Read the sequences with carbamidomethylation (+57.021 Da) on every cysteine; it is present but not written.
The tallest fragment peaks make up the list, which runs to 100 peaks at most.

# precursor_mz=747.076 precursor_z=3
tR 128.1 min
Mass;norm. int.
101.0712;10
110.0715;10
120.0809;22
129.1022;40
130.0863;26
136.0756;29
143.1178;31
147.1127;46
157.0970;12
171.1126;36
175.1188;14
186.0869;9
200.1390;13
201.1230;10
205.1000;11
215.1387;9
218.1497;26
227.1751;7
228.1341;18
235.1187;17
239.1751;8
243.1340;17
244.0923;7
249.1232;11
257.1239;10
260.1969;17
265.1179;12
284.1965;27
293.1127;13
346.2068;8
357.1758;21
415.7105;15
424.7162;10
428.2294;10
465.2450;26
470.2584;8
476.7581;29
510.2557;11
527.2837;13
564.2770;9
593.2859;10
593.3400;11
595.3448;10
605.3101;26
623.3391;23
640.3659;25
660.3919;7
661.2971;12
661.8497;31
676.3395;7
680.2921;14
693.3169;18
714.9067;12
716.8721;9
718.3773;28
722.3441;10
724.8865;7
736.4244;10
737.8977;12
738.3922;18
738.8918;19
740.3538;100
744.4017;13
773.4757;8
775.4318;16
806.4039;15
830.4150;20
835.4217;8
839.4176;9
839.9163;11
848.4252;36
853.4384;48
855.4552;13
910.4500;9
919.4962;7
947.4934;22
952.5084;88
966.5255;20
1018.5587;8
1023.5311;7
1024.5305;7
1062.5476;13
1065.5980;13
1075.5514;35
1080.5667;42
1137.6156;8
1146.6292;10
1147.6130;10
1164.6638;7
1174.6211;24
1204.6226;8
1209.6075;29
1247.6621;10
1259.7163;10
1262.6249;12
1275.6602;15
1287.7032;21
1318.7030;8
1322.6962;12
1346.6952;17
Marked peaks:
147.11  y1
260.20  y2
605.31  y5
855.46  y7
428.23  y7^2+
952.51  y8
476.76  y8^2+
1065.60  y9
1164.66  y10
676.34  b6
848.43  b8
424.72  b8^2+
947.49  b9
1075.55  b10
1174.62  b11
1287.70  b12
129.10  y1-H2O
130.09  y1-NH3
830.42  b8-H2O
415.71  b8-H2O^2+
465.25  b9-H2O^2+
919.50  a9
1146.63  a11
1259.72  a12
564.28  internal PHITD
693.32  internal PHITDE
101.07  imm Q
110.07  imm H
136.08  imm Y
Possible peptides:
  RGEYLGATVQVIPHITDEIK | confident
Theoretical neutral mass: 2238.2008 Da
Bond coverage: 10 of 19
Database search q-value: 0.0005
Precursor neutral mass: 2238.206 Da

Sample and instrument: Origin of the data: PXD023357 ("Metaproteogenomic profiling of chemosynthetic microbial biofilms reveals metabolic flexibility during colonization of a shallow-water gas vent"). Recorded for this sample: organism: microbial mat metagenome (Epsilon- and Gammaproteobacteria); material: filamentous microbial biofilm; setting: shallow-water marine gas vent, about 3 m depth; extract: total protein, Laemmli buffer and urea, in-gel trypsin digest; method: label-free nanoLC-MS/MS, C18, Q Exactive HF, data-dependent acquisition. Protein cleavage by trypsin.